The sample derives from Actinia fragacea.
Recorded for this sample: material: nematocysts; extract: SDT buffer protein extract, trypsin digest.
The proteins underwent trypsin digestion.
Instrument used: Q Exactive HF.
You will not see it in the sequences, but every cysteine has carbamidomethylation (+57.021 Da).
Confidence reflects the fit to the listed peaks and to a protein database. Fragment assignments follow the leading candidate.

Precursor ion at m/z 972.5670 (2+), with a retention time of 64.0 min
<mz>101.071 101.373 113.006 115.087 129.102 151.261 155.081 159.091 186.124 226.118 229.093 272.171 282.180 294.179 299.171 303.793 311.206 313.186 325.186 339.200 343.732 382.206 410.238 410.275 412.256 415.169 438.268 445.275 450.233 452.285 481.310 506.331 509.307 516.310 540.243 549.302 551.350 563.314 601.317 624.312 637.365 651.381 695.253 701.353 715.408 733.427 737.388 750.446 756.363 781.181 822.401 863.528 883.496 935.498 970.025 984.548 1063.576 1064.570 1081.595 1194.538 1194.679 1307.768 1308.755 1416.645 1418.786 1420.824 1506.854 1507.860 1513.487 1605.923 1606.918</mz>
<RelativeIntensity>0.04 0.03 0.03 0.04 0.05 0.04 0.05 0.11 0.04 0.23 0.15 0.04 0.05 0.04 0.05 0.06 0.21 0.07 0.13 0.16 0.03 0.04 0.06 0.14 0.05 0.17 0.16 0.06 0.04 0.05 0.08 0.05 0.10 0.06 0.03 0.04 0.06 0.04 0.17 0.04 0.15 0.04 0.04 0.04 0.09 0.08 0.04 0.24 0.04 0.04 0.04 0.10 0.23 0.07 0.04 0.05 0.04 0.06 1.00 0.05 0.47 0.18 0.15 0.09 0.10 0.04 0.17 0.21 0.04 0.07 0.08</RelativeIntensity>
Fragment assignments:
* 445.275 = y4
* 516.310 = y5 +A
* 715.408 = y7 +AQ
* 883.496 = y9 +PA
* 984.548 = y10 +T
* 1081.595 = y11 +P
* 1194.679 = y12 +I
* 1307.768 = y13 +I
* 1506.854 = y15 +AQ
* 1605.923 = y16 +V
* 155.081 = b2 +GP
* 226.118 = b3 +A
* 339.200 = b4 +I
* 438.268 = b5 +V
* 509.307 = b6 +A
* 637.365 = b7 +Q
* 750.446 = b8 +I
* 863.528 = b9 +I
* 129.102 = y1-H2O
* 1063.576 = y11-H2O
* 1064.570 = y11-NH3
* 1418.786 = y14-NH3
* 733.427 = b8-NH3
* 311.206 = a4
* 410.275 = a5
* 481.310 = a6
* 282.180 = internal PAI
* 299.171 = internal VAQ
* 313.186 = internal AQI
* 412.256 = internal IVAQ
* 452.285 = internal QIIP
* 101.071 = Imm-Q
* 1507.860 = y15 M+1
* 1606.918 = y16 M+1
Match: GPAIVAQIIPTPAAQAGQIK
Estimated confidence: 0.99
Close rivals: none close
PTMs: none | Elemental formula: C88H150N24O25 | Theoretical neutral mass: 1943.1204 Da | Error: -0.5 ppm | Precursor neutral mass: 1943.119 Da | Residues the ladder does not order: G1-P2, P12-A13, A14-Q15, G17-K20